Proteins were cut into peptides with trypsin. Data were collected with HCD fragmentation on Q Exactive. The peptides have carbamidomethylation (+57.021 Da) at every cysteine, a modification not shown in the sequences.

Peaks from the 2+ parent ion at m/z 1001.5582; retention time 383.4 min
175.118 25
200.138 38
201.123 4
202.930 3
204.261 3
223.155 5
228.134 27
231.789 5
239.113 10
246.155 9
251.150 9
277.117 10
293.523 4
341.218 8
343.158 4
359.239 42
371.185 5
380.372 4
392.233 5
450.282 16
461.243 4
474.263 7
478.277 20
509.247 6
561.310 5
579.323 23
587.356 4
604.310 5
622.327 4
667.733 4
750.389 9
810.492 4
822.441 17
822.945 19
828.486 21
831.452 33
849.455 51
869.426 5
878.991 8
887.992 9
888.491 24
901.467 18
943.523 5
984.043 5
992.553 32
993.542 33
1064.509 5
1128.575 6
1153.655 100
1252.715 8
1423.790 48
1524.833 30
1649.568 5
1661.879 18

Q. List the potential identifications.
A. NILHTGNVPLDQIIDIAR, probability 99%

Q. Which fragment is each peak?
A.
* 175.118 = y1
* 200.138 = a2
* 223.155 = LH-CO internal
* 228.134 = b2
* 239.113 = HT internal
* 246.155 = y2
* 251.150 = LH internal
* 341.218 = b3
* 359.239 = y3
* 450.282 = a4
* 474.263 = y4
* 478.277 = b4
* 561.310 = b5-H2O
* 579.323 = b5
* 587.356 = y5
* 750.389 = b7
* 822.441 = b15^2
* 822.945 = y15-NH3^2
* 828.486 = y7
* 831.452 = y15^2
* 849.455 = b8
* 878.991 = b16^2
* 887.992 = y16^2
* 943.523 = y8
* 992.553 = prec-H2O^2
* 1153.655 = y10
* 1252.715 = y11
* 1423.790 = y13
* 1524.833 = y14
* 1661.879 = y15

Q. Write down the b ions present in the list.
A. b2, b3, b4, b5, b7, b8, b15 and b16.

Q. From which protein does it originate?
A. Large ribosomal subunit protein uL11 (TRIADDRAFT_63074, B3RKQ0, Trichoplax adhaerens), residues 97 to 114.

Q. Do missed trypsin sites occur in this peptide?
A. No site was missed.

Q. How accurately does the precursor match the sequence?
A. +0.6 ppm, based on a calculated m/z of 1001.5576.